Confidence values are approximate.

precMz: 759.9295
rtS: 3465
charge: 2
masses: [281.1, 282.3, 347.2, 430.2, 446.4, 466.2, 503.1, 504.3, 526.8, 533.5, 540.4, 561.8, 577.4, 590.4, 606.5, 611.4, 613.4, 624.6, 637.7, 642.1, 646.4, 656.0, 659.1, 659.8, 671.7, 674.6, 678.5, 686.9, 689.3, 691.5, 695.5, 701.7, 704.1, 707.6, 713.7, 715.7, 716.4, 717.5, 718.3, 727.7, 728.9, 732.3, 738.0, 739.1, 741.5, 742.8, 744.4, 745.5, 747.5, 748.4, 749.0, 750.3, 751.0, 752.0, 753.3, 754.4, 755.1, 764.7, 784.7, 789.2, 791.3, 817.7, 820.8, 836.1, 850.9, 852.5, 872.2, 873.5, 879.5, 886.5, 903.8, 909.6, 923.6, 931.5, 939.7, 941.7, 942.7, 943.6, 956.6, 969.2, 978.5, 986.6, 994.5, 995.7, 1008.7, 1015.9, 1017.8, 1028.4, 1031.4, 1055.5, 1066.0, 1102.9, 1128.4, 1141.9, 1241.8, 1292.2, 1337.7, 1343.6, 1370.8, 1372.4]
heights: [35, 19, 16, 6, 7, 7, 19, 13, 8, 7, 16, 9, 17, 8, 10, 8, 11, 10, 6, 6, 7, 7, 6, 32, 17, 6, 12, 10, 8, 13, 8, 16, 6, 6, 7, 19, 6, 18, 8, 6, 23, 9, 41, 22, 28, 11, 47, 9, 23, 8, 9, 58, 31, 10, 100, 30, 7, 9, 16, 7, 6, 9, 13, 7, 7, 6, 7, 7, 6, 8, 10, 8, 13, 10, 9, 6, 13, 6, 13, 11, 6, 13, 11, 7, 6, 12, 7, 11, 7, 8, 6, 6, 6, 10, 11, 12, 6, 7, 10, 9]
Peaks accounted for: y3 347.2, y4 446.4, y5 533.5, y7-H2O 741.5, b7 873.5, b8 986.6, b9-H2O 1055.5
Peptide call: NIYLQQLLSVAEK - strong, 90%
PTMs: none | Molecular formula: C69H115N17O21 | Theoretical neutral mass: 1517.8453 Da | Precursor error: -0.6 ppm | Backbone bonds with an ion: 4 of 12 | Observed mass: 1517.844 Da | Residues whose order the peaks leave open: N1-L7, A11-K13

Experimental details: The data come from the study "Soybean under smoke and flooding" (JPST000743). Sample conditions: organism: Glycine max. Proteolysis was carried out with trypsin. What were the spectra measured on? LTQ Orbitrap. Low-resolution MS/MS; allow 0.5 m/z on fragment masses.